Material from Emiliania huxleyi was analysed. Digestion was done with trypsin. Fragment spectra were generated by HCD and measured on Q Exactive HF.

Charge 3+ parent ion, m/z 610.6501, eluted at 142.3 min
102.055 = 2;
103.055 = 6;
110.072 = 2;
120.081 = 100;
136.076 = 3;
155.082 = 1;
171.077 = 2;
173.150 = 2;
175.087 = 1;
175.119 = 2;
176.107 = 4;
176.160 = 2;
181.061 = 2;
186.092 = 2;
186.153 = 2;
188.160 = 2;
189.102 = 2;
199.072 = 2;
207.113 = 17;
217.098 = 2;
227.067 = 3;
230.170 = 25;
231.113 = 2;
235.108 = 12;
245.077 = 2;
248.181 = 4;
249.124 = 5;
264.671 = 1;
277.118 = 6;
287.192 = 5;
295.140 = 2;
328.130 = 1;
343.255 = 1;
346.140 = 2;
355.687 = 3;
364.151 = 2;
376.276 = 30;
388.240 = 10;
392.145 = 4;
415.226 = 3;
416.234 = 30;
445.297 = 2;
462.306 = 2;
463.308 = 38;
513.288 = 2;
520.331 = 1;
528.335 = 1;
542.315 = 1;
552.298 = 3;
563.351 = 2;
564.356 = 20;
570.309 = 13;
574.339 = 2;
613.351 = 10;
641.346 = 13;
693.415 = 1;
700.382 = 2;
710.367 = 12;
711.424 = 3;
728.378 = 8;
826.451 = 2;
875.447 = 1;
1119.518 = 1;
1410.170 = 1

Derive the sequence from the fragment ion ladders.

Charge 3+ and m/z 610.6501 put the neutral mass of the precursor at 1828.928 Da.

y ladder, starting at 19.018 for water plus a proton, read from the C-terminus:
y1 376.276: +357.258 = K(+229.16)
y2 463.308: +87.032 = S
y3 564.356: +101.048 = T
y4 711.424: +147.068 = F
y5 826.451: +115.027 = D
MH+ - last y ion: 1003.48 = a gap of unknown composition

The b ions, taken from the N-terminus, build up from a proton (1.007):
b1 287.192: +286.185 = G with the terminal +229.16
b2 416.234: +129.042 = E
b3 513.288: +97.054 = P
b4 570.309: +57.021 = G
b5 641.346: +71.037 = A
b6 728.378: +87.032 = S
b7 875.447: +147.069 = F
b9 1119.518: +244.071 = a gap that fits D + E, or M(+15.99) + P (order open)

Given the precursor mass, the b ion at 875.447 and the y ion at 826.451 break bonds that are 129.05 apart: E

The matched peptide is [TMT6plex]-GEPGASFEDFTSK[TMT6plex], calculated mass 1828.925 Da.

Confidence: 99%
Peak labels: 102.055 -> imm(E) | 120.081 -> imm(F) | 155.082 -> PG internal | 207.113 -> SF-CO internal | 217.098 -> SF-H2O internal | 227.067 -> ED-H2O internal | 230.170 -> cleaved tag | 231.113 -> FT-H2O internal | 235.108 -> SF internal | 245.077 -> ED internal | 249.124 -> FT internal | 277.118 -> FE internal | 287.192 -> b1 | 346.140 -> SFE-H2O internal | 364.151 -> SFE internal | 376.276 -> y1 | 388.240 -> a2 | 392.145 -> FED internal | 416.234 -> b2 | 445.297 -> y2-H2O | 463.308 -> y2 | 513.288 -> b3 | 542.315 -> a4 | 552.298 -> b4-H2O | 564.356 -> y3 | 570.309 -> b4 | 613.351 -> a5 | 641.346 -> b5 | 693.415 -> y4-H2O | 700.382 -> a6 | 710.367 -> b6-H2O | 711.424 -> y4 | 728.378 -> b6 | 826.451 -> y5 | 875.447 -> b7 | 1119.518 -> b9